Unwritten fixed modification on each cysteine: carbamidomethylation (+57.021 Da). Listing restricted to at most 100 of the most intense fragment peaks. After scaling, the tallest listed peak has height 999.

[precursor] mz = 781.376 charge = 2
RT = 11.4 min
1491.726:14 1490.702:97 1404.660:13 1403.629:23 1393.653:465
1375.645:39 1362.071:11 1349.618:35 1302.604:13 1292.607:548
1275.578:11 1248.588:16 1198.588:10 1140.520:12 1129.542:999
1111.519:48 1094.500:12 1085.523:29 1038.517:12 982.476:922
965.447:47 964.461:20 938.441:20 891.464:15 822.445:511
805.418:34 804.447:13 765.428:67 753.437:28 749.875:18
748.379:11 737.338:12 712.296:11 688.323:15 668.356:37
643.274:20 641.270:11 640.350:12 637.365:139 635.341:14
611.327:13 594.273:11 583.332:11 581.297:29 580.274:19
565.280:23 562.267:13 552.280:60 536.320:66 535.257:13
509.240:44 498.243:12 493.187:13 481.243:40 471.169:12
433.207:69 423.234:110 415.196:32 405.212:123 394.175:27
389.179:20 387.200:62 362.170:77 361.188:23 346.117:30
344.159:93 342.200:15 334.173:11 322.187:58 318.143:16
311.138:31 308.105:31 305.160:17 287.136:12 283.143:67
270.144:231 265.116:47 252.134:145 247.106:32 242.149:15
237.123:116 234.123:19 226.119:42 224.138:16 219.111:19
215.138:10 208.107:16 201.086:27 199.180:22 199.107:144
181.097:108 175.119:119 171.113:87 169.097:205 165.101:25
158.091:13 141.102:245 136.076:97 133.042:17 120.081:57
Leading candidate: APTYFCGQTLTFR
Match probability: 99%
PTMs: only the fixed ones
Elemental formula: C71H104N18O20S
Theoretical neutral mass: 1560.7395 Da
Explained intensity: 87%
Cleavages seen: 12 of 12
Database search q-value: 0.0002
Order taken from the database: none
Peak identities:
120.081: F immonium
133.042: C(cam) immonium
136.076: Y immonium
141.102: a(2)
158.091: y(1)-NH3
169.097: b(2)
171.113: internal PT-CO
175.119: y(1)
181.097: internal PT-H2O
199.107: internal PT
215.138: internal TL
237.123: internal TY-CO
242.149: a(3)
247.106: internal TY-H2O
252.134: b(3)-H2O
265.116: internal TY
270.144: b(3)
283.143: internal YF-CO
287.136: internal GQT
305.160: y(2)-NH3
308.105: internal FC
311.138: internal YF
322.187: y(2)
344.159: internal PTY-H2O
346.117: internal CGQ
362.170: internal PTY
405.212: a(4)
415.196: b(4)-H2O
423.234: y(3)
433.207: b(4)
471.169: internal YFC
493.187: internal FCGQ
509.240: internal PTYF
536.320: y(4)
552.280: a(5)
562.267: b(5)-H2O
565.280: y(9)^2
580.274: b(5)
637.365: y(5)
688.323: y(11)-H2O^2
737.338: y(12)-NH3^2
765.428: y(6)
805.418: y(7)-NH3
822.445: y(7)
964.461: y(8)-H2O
965.447: y(8)-NH3
982.476: y(8)
1129.542: y(9)
1275.578: y(10)-NH3
1292.607: y(10)
1375.645: y(11)-H2O
1393.653: y(11)
1490.702: y(12)

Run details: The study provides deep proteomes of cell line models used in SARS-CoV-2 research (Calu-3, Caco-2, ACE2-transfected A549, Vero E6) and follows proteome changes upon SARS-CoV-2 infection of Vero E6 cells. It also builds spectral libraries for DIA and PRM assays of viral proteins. Conditions of this sample: material: cells. Enzyme: trypsin. Source instrument: Orbitrap Fusion Lumos.